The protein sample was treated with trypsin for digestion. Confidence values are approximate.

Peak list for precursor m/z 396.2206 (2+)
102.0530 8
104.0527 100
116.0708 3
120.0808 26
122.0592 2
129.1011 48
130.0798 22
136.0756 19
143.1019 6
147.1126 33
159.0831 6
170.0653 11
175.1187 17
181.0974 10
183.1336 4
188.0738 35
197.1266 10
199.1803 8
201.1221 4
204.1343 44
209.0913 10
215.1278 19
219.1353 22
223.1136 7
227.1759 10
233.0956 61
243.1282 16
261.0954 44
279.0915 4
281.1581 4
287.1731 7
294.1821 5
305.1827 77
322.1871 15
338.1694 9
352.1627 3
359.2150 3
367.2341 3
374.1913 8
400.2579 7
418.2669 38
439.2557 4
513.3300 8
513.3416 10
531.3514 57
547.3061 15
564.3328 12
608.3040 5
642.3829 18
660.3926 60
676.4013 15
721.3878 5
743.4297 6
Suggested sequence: MELLTGK
ID confidence: 0.99
Modifications: none
Formula: C34H62N8O11S
Calculated monoisotopic mass: 790.4259 Da
Error: +1.0 ppm
Bonds covered: 6 of 6
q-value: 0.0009
Neutral mass: 790.427 Da
Peak labels: 104.05 Imm-M; 129.10 y1-H2O; 147.11 y1; 199.18 int LL-CO; 201.12 y4-NH3(2+); 204.13 y2; 227.18 int LL; 233.10 a2; 261.10 b2; 287.17 y3-H2O; 305.18 y3; 322.19 y6-NH3(2+); 400.26 y4-H2O; 418.27 y4; 513.34 y5-H2O; 531.35 y5; 642.38 y6-H2O; 660.39 y6